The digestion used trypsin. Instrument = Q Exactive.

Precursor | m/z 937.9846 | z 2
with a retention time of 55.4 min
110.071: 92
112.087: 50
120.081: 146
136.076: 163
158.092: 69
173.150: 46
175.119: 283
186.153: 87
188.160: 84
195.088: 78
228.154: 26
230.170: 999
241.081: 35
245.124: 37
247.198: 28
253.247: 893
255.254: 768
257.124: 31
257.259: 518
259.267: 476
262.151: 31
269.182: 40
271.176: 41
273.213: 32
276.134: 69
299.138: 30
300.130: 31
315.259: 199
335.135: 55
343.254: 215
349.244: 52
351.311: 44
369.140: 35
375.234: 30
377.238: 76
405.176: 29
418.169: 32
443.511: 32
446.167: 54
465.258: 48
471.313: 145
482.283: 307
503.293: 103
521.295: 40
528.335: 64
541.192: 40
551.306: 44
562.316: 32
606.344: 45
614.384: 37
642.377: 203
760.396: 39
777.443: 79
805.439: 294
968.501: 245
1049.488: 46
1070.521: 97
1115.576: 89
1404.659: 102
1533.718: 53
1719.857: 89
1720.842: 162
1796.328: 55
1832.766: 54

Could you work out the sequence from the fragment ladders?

Precursor record: m/z 937.9846 | charge 2+ | neutral mass 1873.955 Da.

Reading the y ions from the C-terminus, with water plus a proton (19.018) as the start:
y1 175.119: +156.101 = R
y2 262.151: +87.032 = S
y3 375.234: +113.083 = L/I
y4 503.293: +128.059 = Q
y6 760.396: +257.103 = a gap (could be A + W, or E + Q, in either order)
y8 1070.521: +310.125 = a gap (could be F + Y, in either order)
y ion 1404.659: +334.138 = residues left unassigned
From the last y ion up to MH+: 470.30 = a gap (could be L/I + Q, after taking off the terminal +229.16, in either order)

The b-ion series, read from the N-terminus, with a start of 1.007 (one proton):
b1 343.254: +342.247 = L/I with the terminal +229.16
b2 471.313: +128.059 = Q
b3 528.335: +57.022 = G
b4 642.377: +114.042 = N
b5 805.439: +163.062 = Y
b6 968.501: +163.062 = Y
b7 1115.576: +147.075 = F

Together the steps give (+229.16)-LQGNYYF[gap 257.103]QLSR, with each open stretch written as its mass. L stands for leucine or isoleucine, which have the same mass.

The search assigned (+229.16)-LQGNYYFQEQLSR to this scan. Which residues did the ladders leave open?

QE accounts for the 257.103 gap (calc. 257.101).
Peptide mass: 1873.953 Da (calculated).

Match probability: 0.99
Fragment ions: cleaved tag at 230.170, b5 at 805.439, y1 at 175.119, b6 at 968.501, b1 at 343.254, b4 at 642.377, a1 at 315.259, imm(Y) at 136.076, imm(F) at 120.081, b2 at 471.313, y4 at 503.293, y11 at 1404.659, y8 at 1070.521, b7 at 1115.576, a5 at 777.443, y1-17 at 158.092, b3 at 528.335, internal GNY at 335.135, imm(R-17) at 112.087, y6 at 760.396, y2-17 at 245.124, a4 at 614.384, internal QGN at 300.130, y2 at 262.151, y3 at 375.234, internal FQE at 405.176